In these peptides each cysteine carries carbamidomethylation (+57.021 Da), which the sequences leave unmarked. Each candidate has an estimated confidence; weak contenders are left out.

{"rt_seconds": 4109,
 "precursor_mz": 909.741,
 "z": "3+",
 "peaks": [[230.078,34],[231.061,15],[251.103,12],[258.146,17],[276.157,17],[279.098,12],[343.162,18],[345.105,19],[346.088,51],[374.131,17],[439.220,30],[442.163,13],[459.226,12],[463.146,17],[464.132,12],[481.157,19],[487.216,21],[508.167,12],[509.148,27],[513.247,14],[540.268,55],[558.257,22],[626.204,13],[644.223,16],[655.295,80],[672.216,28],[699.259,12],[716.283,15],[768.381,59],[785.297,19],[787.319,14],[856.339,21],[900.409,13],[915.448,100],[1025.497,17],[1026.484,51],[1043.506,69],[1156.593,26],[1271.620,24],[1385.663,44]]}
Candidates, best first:
1) N(+0.98)DDYYLASGDNINDIQFIDTYEK: 90%
PTMs: deamidation on N1
Molecular formula: C120H171N27O46
Calculated monoisotopic mass: 2726.1872 Da
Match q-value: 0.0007
Organism: Galleria mellonella
Stretches of unproven order: N1-D2, S8-I12, E22-K23
Ion assignments: y2 = 276.157, y3 = 439.220, y4 = 540.268, y5 = 655.295, y6 = 768.381, y7 = 915.448, y8 = 1043.506, y9 = 1156.593, y10 = 1271.620, y11 = 1385.663, b2 = 231.061, b3 = 346.088, b4 = 509.148, b5 = 672.216, b6 = 785.297, b7 = 856.339, y2-H2O = 258.146, y8-H2O = 1025.497, y8-NH3 = 1026.484, y8-H2O^2 = 513.247, a4 = 481.157, a5 = 644.223, int(DN) = 230.078, int(DY-CO) = 251.103, int(DY) = 279.098, int(DNI) = 343.162, int(SGDN) = 374.131, int(DYY) = 442.163

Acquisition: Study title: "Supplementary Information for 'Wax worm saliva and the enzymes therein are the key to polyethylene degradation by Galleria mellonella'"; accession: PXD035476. Sample origin: Galleria mellonella. Experimental condition: material: saliva; time: larva; medium: beeswax. The peptides come from proteins digested with trypsin. Measured on Q Exactive HF.